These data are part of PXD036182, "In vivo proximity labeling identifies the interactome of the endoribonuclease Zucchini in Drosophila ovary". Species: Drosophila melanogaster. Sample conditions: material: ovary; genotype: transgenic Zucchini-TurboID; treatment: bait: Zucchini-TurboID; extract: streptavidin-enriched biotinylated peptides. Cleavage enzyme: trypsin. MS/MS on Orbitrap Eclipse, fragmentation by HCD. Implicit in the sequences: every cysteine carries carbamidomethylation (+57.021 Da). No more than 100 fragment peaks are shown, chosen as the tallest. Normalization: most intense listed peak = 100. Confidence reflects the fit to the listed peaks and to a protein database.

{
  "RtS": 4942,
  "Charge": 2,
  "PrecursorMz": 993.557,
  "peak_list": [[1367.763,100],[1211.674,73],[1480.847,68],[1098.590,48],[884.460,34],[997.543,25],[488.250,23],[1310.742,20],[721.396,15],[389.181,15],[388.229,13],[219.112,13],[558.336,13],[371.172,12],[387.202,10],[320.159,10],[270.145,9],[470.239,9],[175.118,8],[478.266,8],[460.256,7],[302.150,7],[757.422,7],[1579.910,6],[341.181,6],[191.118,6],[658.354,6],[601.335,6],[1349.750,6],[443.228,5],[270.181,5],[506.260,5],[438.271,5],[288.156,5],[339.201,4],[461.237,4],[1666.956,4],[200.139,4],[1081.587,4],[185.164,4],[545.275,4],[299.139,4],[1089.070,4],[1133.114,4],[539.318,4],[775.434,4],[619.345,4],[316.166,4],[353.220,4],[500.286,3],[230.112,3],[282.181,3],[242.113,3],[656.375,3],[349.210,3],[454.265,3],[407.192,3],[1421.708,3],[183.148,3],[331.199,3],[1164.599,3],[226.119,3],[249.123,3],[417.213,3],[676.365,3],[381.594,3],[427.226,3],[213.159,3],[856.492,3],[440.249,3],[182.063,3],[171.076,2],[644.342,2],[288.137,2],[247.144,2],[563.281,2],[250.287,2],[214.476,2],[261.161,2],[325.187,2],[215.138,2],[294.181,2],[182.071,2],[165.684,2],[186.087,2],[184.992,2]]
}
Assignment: FATSVIGVLTLYYGIGGVR, probability 99%
PTMs: none | Chemical formula: C94H148N22O25 | Theoretical neutral mass: 1985.0986 Da | Matched intensity: 76% | Observed mass: 1985.099 Da
Peaks accounted for:
* 1367.76 = y13
* 1211.67 = y11
* 1480.85 = y14
* 1098.59 = y10
* 884.46 = y8
* 997.54 = y9
* 488.25 = b5-H2O
* 1310.74 = y12
* 721.40 = y7
* 389.18 = b4-H2O
* 388.23 = y4
* 219.11 = b2
* 558.34 = y6
* 320.16 = b3
* 270.15 = int TSV-H2O
* 175.12 = y1
* 478.27 = a5
* 302.15 = b3-H2O
* 757.42 = b8-H2O
* 1579.91 = y15
* 191.12 = a2
* 658.35 = b7-H2O
* 601.34 = b6-H2O
* 1349.75 = y13-H2O
* 270.18 = int VIG
* 506.26 = b5
* 288.16 = int TSV
* 1666.96 = y16
* 185.16 = int VI-CO
* 775.43 = b8
* 619.35 = b6
* 407.19 = b4
* 676.37 = b7
* 213.16 = int VI
* 215.14 = int LT